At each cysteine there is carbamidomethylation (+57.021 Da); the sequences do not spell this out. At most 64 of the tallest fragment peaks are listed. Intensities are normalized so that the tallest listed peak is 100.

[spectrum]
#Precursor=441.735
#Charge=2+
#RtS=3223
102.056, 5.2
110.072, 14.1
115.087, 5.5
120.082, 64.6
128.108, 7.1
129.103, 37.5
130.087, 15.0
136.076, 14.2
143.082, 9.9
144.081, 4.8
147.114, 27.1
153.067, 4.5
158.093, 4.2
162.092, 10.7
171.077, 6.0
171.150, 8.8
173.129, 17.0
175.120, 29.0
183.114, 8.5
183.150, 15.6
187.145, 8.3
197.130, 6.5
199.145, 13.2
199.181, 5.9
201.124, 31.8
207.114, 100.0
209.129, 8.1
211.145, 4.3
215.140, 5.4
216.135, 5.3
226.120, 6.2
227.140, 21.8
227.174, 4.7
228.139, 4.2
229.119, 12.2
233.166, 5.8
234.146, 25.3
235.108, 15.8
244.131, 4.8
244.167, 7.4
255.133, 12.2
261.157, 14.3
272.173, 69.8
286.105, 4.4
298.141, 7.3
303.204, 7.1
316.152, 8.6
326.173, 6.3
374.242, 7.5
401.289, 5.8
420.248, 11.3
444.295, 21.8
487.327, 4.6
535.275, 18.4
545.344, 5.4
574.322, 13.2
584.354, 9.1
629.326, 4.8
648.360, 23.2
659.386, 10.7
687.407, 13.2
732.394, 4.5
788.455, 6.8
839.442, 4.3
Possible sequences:
1) SFIDSVSK (99%)
Modifications: none; Chemical formula: C39H63N9O14; Intensity explained: 40%; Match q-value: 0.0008; Residues the ladder does not order: S1-F2, S5-V6
Peak assignments:
  120.08 imm(F)
  129.10 y1-H2O
  130.09 y1-NH3
  147.11 y1
  207.11 a2
  216.14 y2-H2O
  234.15 y2
  235.11 b2
  298.14 int(IDS-H2O)
  316.15 int(IDS)
  420.25 y4
  535.28 y5
  648.36 y6

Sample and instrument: Organism of origin: Candida albicans. Conditions of this sample: material: isolated mitochondria; extract: FASP trypsin digest. Cleavage enzyme: trypsin. Acquired on LTQ Orbitrap Elite with HCD.